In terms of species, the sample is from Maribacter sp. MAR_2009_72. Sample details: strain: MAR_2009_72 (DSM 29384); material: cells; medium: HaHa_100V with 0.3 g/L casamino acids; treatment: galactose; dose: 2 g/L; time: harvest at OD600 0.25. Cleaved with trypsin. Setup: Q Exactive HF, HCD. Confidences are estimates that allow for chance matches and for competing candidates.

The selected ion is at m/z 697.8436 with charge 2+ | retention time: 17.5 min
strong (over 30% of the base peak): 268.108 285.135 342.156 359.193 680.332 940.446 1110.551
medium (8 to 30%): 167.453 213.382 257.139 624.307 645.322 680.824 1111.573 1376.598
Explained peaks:
257.139: a2
285.135: b2
342.156: b3
359.193: y3
624.307: y13(2+)
645.322: y7
940.446: y10
1110.551: y12
Top hit: FHGISAHAAGSPDK [90%]
Formula: C61H91N19O19 | Calculated monoisotopic mass: 1393.6739 Da | Precursor mass error: -0.9 ppm | Intensity explained: 64% | Bonds covered: 6 of 13 | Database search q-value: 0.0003 | Measured neutral mass: 1393.673 Da | Order not shown by the fragments: S5-H7, A8-S11, P12-K14